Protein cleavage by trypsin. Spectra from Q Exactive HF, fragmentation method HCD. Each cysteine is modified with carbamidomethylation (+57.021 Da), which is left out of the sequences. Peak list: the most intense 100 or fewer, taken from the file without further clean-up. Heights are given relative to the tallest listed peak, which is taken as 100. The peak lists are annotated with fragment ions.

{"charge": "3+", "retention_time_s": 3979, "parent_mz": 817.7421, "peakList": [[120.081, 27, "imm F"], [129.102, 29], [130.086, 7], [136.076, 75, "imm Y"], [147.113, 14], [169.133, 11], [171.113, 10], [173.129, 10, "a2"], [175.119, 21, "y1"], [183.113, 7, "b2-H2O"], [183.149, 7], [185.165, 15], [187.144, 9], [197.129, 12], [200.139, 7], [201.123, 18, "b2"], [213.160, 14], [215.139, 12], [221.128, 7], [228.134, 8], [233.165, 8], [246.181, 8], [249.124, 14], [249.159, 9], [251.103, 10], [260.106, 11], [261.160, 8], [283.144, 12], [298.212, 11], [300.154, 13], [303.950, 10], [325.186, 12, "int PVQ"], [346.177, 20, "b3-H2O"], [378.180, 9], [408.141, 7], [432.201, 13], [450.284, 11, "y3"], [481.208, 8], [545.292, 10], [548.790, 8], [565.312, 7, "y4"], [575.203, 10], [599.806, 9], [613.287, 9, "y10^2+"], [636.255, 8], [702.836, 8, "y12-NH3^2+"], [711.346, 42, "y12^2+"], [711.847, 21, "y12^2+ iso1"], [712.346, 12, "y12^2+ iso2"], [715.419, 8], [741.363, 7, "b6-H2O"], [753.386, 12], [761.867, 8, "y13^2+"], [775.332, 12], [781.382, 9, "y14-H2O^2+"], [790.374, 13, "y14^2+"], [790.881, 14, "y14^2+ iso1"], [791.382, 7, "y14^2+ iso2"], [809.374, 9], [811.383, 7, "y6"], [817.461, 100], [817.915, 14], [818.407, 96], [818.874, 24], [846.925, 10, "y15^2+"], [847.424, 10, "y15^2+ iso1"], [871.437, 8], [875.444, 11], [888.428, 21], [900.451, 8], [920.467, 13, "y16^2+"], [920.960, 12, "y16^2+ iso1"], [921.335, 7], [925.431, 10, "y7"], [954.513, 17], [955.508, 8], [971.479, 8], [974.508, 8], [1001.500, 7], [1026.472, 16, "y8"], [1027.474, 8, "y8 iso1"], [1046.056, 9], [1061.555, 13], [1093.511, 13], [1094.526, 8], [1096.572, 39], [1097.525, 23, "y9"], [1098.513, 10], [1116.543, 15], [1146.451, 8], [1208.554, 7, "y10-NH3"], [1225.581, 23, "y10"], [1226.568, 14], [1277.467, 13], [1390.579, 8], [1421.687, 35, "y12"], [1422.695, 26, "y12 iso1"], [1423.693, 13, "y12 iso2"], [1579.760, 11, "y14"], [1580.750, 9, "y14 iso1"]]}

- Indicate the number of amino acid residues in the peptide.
  It has 21 residues.

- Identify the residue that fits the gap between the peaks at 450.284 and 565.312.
  Observed difference: 115.028. Matching residue: aspartate (D). Residue mass: 115.027.

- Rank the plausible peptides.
  - ISYFTFIGTPVQATNMN(deam)DFKR [probable, 90%]

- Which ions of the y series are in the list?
  y1, y3, y4, y6, y7, y8, y9, y10, y12, y13, y14, y15 and y16.

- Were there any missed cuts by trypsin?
  Cleavage was missed after K20, for a total of 1.